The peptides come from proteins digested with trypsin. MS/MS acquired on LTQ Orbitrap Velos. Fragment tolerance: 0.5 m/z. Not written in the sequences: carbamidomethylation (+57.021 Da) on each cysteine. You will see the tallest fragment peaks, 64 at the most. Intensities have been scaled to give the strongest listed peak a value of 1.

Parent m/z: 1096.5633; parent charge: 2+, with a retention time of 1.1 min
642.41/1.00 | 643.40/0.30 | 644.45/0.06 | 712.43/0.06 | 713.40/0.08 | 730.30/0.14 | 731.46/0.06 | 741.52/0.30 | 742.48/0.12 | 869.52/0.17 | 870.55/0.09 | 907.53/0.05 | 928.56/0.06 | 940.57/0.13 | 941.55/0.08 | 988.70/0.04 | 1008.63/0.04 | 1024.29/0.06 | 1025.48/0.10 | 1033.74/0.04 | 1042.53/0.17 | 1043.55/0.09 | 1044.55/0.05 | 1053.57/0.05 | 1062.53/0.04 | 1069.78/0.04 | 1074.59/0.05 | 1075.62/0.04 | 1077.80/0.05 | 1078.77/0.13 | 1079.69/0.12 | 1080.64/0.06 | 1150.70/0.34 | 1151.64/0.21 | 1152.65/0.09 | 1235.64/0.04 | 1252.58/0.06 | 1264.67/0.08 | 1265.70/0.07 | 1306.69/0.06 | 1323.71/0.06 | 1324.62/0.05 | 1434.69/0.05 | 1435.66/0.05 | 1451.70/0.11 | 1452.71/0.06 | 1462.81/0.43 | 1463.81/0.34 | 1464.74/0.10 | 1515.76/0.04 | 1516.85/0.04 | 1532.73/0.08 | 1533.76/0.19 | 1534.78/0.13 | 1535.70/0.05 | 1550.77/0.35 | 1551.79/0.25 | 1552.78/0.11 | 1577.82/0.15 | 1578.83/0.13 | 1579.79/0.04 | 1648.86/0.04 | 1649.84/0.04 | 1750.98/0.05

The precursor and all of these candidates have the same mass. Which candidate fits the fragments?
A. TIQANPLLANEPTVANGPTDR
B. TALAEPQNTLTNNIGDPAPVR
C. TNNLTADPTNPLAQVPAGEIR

Which one? C, TNNLTADPTNPLAQVPAGEIR.

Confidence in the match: almost certain, 99%
Annotated peaks: {"642.41": "y6", "1462.81": "y14", "1550.77": "b15", "1463.81": "y14 13C", "1150.70": "y11", "741.52": "y7", "643.40": "y6 13C", "1551.79": "b15 13C", "1151.64": "y11 13C", "1533.76": "b15-NH3", "1042.53": "b10", "869.52": "y8", "1577.82": "y15", "730.30": "b7", "1578.83": "y15 13C", "1534.78": "b15-NH3 13C", "940.57": "y9", "742.48": "y7 13C", "1451.70": "b14", "1025.48": "b10-NH3", "870.55": "y8 13C", "1043.55": "b10 13C", "713.40": "b7-NH3", "1264.67": "y12", "941.55": "y9 13C", "1532.73": "b15-H2O", "1265.70": "y12 13C", "928.56": "b9", "1323.71": "b13", "1452.71": "b14 13C", "712.43": "b7-H2O", "1306.69": "b13-NH3", "731.46": "b7 13C", "1252.58": "b12", "1324.62": "b13 13C", "1434.69": "b14-NH3", "1053.57": "y10", "1435.66": "b14-NH3 13C", "1648.86": "y16", "1649.84": "y16 13C", "1235.64": "b12-NH3"}